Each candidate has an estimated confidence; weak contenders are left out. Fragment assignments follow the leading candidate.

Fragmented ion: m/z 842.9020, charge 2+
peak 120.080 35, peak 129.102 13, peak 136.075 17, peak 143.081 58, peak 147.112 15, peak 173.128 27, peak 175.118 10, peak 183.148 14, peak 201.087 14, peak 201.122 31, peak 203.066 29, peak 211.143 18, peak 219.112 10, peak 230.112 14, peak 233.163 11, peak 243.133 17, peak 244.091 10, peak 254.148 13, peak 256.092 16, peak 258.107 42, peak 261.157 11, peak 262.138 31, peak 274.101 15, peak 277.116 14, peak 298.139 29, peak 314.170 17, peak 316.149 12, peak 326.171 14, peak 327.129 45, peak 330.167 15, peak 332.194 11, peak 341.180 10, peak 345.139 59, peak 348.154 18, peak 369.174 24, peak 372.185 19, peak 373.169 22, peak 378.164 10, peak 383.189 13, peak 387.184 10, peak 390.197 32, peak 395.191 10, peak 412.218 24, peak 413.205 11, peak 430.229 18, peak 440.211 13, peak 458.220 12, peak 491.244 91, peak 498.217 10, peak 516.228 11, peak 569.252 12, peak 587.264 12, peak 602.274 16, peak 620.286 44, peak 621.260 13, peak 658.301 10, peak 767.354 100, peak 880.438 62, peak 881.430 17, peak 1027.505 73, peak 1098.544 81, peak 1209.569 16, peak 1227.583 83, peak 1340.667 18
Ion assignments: {"immonium F": 120.080, "y1-H2O": 129.102, "b2": 143.081, "y1": 147.112, "SL-CO internal": 173.128, "EA internal": 201.087, "SL internal": 201.122, "N(+0.98)S internal": 203.066, "AF internal": 219.112, "a3": 230.112, "FI-CO internal": 233.163, "LE internal": 243.133, "QD internal": 244.091, "AN(+0.98)S-H2O internal": 256.092, "b3": 258.107, "FI internal": 261.157, "y2": 262.138, "AN(+0.98)S internal": 274.101, "FE internal": 277.116, "N(+0.98)SL-H2O internal": 298.139, "LEA internal": 314.170, "N(+0.98)SL internal": 316.149, "b4-H2O": 327.129, "SLE internal": 330.167, "AFI internal": 332.194, "b4": 345.139, "EAF internal": 348.154, "y3-H2O": 372.185, "y3-NH3": 373.169, "FET internal": 378.164, "AN(+0.98)SL internal": 387.184, "y3": 390.197, "a5": 430.229, "b5-H2O": 440.211, "b5": 458.220, "y4": 491.244, "b6-H2O": 569.252, "b6": 587.264, "y5-H2O": 602.274, "y5": 620.286, "b7": 658.301, "y6": 767.354, "y7": 880.438, "y8": 1027.505, "y9": 1098.544, "y10-H2O": 1209.569, "y10": 1227.583, "y11": 1340.667}
Top hit: AAN(+0.98)SLEAFIFETQDK
ID confidence: firm, 99%
Mods: deamidation on N3 | Molecular formula: C75H113N17O27 | Bonds covered: 13 of 14 | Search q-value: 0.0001 | Order taken from the database: none

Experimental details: organism=Mus musculus. Experimental condition: material: male germ cells; fraction: fraction 1. Cleavage enzyme: trypsin. The fragmentation method was HCD, and the measurements were made on Q Exactive HF.